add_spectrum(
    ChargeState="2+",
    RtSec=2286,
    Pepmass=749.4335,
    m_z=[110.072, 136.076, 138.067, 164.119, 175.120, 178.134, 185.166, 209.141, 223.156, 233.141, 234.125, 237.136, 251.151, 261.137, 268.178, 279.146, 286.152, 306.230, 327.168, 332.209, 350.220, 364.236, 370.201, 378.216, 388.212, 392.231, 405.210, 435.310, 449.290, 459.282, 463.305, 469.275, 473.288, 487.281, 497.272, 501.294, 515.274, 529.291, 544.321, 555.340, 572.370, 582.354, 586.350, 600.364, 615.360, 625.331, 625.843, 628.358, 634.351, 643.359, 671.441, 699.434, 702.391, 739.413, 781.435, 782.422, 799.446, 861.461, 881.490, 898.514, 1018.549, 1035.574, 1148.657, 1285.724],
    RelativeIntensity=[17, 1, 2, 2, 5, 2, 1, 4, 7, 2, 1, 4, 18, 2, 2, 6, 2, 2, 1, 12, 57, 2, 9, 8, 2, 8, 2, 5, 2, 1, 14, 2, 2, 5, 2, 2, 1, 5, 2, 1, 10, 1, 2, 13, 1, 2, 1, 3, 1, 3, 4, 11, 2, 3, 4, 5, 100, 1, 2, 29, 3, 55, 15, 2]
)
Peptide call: VIHLHVPSAAGLQR
Probability correct: 0.90
Formula: C67H112N22O17
Theoretical neutral mass: 1496.8576 Da
Intensity explained: 85%
Residues whose order the peaks leave open: V1-I2, G11-Q13
Annotation: 110.07 -> immonium H; 175.12 -> y1; 185.17 -> a2; 209.14 -> int(HV-CO); 223.16 -> int(IH-CO); 237.14 -> int(HV); 251.15 -> int(IH); 286.15 -> y2-NH3; 327.17 -> int(PSAA); 332.21 -> b3-H2O; 350.22 -> b3; 364.24 -> int(IHL); 388.21 -> int(HLH); 435.31 -> a4; 463.31 -> b4; 473.29 -> y4; 487.28 -> int(HLHV); 497.27 -> int(PSAAGL); 501.29 -> int(IHLH); 544.32 -> y5; 572.37 -> a5; 582.35 -> b5-H2O; 600.36 -> b5; 615.36 -> y6; 643.36 -> y12(2+); 671.44 -> a6; 699.43 -> b6; 702.39 -> y7; 781.44 -> y8-H2O; 782.42 -> y8-NH3; 799.45 -> y8; 881.49 -> y9-NH3; 898.51 -> y9; 1018.55 -> y10-NH3; 1035.57 -> y10; 1148.66 -> y11; 1285.72 -> y12

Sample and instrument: The origin of the sample is Homo sapiens. The proteins underwent trypsin digestion. MS2 fragmentation method: HCD.